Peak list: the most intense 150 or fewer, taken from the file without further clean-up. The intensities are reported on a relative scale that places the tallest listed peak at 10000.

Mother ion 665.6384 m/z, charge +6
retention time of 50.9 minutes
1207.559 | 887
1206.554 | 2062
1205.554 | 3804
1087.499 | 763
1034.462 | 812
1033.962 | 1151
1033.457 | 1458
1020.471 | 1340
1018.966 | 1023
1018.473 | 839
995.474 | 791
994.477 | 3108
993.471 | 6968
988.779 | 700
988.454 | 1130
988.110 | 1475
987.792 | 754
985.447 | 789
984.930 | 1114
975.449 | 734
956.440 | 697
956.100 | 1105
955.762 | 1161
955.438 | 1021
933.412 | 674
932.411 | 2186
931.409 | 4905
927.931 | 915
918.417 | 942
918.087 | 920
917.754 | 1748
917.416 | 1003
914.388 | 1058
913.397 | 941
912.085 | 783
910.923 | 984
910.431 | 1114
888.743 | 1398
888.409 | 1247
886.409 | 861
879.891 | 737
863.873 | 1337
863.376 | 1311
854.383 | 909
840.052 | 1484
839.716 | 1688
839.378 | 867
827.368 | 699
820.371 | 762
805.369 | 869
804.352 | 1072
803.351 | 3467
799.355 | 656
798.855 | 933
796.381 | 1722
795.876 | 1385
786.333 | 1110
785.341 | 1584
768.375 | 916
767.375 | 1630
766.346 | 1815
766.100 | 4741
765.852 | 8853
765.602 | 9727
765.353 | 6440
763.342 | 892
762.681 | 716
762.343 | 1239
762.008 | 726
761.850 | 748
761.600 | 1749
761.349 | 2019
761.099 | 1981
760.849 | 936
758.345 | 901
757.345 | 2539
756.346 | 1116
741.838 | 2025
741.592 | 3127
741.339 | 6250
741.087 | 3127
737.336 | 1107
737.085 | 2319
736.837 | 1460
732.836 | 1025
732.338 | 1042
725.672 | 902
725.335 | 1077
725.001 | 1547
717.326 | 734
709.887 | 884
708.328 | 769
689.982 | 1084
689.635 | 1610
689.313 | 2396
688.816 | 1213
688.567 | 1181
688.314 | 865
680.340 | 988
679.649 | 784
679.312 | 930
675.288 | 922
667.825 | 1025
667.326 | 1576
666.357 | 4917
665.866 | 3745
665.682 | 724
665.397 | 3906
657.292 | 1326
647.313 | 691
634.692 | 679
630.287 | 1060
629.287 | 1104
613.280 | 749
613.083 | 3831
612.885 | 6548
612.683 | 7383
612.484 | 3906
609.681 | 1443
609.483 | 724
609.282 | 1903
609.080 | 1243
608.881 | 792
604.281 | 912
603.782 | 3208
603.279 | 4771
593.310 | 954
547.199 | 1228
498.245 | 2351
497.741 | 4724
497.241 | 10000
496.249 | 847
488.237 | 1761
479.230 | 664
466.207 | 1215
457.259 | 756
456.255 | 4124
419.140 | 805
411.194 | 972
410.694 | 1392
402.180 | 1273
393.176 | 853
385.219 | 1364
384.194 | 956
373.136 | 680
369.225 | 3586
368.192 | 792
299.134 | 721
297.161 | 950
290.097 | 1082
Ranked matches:
#1 SSDEQKQQPPNSFSQQHSETQGAEKPDPESSHSPPR (confidence 99%)
PTMs: none; Precursor mass error: +0.3 ppm; Intensity explained: 43%; Precursor neutral mass: 3987.787 Da
Assigned peaks:
b3 290.097
y5++ 297.161
PNS internal 299.134
y3 369.225
DEQ internal 373.136
y7++ 384.194
QKQ internal 385.219
b7-H2O++ 393.176
b7++ 402.180
b4 419.140
y4 456.255
y4 isotope 457.259
b8++ 466.207
y13+++ 488.237
y9++ 497.241
y9++ isotope 497.741
y9++ 2nd isotope 498.245
b5 547.199
y5 593.310
y11++ 603.279
y11++ isotope 603.782
y11++ 2nd isotope 604.281
PPNSFS internal 630.287
y12++ 667.326
y12++ isotope 667.825
b6 675.288
y19+++ 679.312
y19+++ isotope 679.649
y6 680.340
y20+++ 725.001
y20+++ isotope 725.335
y20+++ 2nd isotope 725.672
y7 767.375
y7 isotope 768.375
b7-H2O 785.341
b7-NH3 786.333
y15++ 795.876
y15++ isotope 796.381
b7 803.351
b7 isotope 804.352
y23+++ 839.378
y23+++ isotope 839.716
y23+++ 2nd isotope 840.052
y24+++ 888.409
y24+++ isotope 888.743
y17++ 910.431
b8-H2O 913.397
b8-NH3 914.388
y25+++ 917.416
y25+++ isotope 917.754
y25+++ 2nd isotope 918.087
y25+++ 3rd isotope 918.417
b8 931.409
b8 isotope 932.411
b8 2nd isotope 933.412
y26+++ 955.438
y27+++ 987.792
y9 993.471
y9 isotope 994.477
y9 2nd isotope 995.474
y19++ 1018.473
y19++ isotope 1018.966
y11 1205.554
y11 isotope 1206.554
y11 2nd isotope 1207.559

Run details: Species in the dataset: Homo sapiens and Mus musculus. Proteolysis was carried out with trypsin. MS used: Q Exactive.